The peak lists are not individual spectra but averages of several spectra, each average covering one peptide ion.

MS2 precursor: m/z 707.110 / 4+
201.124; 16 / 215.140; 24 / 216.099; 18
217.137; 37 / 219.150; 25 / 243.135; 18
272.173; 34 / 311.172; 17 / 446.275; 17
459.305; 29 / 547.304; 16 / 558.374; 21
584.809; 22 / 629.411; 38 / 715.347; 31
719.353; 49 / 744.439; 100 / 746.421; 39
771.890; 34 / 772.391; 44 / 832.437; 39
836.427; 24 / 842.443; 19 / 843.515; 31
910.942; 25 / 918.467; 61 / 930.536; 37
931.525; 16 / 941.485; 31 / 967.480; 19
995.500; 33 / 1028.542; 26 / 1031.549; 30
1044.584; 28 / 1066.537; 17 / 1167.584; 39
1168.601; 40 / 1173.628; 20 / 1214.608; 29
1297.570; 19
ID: MLN[+0.9840]KPVEELN[+0.9840]IITC[+57.0215]HLGN[+0.9840]GGSVSAIR 90%
Modifications: deamidation on N3, deamidation on N10, carbamidomethylation on C14 and deamidation on N18
Calculated mass: 2824.4099 Da
Intensity explained: 29%
Organism: Escherichia coli
Order taken from the database: M1-I11, T13-C14, G17-N18, G19-V22, S23-R26
Ion assignments: 446.28 (y4), 746.42 (y8), 918.47 (y10), 1031.55 (y11), 1168.60 (y12), 584.81 (y12^2), 715.35 (y14^2), 771.89 (y15^2), 217.14 (a2), 772.39 (y15^2+i)

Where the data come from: Organism: Escherichia coli. Ion dissociation was performed by HCD.